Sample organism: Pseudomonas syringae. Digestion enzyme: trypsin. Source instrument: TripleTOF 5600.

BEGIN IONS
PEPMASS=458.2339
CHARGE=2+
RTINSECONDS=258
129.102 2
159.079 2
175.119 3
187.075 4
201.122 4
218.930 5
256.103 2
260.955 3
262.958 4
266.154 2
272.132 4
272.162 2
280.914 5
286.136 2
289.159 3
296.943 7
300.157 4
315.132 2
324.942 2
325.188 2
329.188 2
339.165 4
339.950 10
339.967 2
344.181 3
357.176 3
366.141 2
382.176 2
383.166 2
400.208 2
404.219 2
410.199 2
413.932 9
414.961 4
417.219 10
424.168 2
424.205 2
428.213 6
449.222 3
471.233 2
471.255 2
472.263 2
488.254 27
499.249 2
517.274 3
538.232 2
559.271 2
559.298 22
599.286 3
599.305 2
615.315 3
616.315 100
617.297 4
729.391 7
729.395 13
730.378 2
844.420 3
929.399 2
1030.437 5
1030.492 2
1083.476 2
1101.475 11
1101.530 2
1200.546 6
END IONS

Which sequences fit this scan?
* ADLGAAQNR: near certain

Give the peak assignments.
175.119 y1, 289.159 y2, 417.219 y3, 488.254 y4, 559.298 y5, 616.315 y6, 729.395 y7, 844.420 y8, 300.157 b3, 357.176 b4, 428.213 b5, 499.249 b6, 272.132 y2-NH3, 471.233 y4-NH3, 599.286 y6-NH3, 339.165 b4-H2O, 410.199 b5-H2O, 159.079 a2, 272.162 a3, 471.255 a6, 449.222 parent-H2O^2